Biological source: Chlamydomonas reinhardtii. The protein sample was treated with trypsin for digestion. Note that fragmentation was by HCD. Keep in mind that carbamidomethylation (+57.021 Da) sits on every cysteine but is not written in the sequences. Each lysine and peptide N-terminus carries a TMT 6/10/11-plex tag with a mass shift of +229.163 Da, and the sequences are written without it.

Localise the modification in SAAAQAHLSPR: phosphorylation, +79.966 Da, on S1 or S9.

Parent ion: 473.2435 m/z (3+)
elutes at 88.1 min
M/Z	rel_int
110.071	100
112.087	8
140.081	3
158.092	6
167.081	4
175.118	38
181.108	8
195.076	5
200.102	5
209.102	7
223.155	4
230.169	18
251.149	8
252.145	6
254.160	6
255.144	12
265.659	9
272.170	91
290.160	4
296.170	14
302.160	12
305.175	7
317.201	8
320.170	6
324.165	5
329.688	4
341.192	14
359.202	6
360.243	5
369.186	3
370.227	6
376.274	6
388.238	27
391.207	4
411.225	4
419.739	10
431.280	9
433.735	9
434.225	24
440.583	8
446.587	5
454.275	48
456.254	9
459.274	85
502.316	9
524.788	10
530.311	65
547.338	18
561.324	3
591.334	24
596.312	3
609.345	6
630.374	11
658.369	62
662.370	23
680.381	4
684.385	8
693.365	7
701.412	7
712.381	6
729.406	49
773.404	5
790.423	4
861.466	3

The modification is placed on S9, which gives SAAAQAHLS[Phospho]PR. S9, not S1, is consistent with b3 at 459.274, b4 at 530.311 and b5 at 658.369.

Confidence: almost certain, 99%
Marked peaks: 110.071 is immonium H; 112.087 is immonium R-NH3; 158.092 is y1-NH3; 175.118 is y1; 181.108 is internal-AH-CO; 200.102 is internal-AQ; 209.102 is internal-AH; 223.155 is internal-HL-CO; 230.169 is tag ion; 251.149 is internal-HL; 254.160 is y2-H2O; 255.144 is y2-NH3; 272.170 is y2; 296.170 is y5-H3PO4 2+; 317.201 is b1; 341.192 is y3-H3PO4; 360.243 is a2; 370.227 is b2-H2O; 388.238 is b2; 431.280 is a3; 433.735 is b7 2+; 440.583 is prec-H3PO4 3+; 454.275 is y4-H3PO4; 459.274 is b3; 502.316 is a4; 524.788 is b9-H3PO4 2+; 530.311 is b4; 591.334 is y5-H3PO4; 630.374 is a5; 658.369 is b5; 662.370 is y6-H3PO4; 701.412 is a6; 712.381 is b6-NH3; 729.406 is b6; 790.423 is y7-H3PO4; 861.466 is y8-H3PO4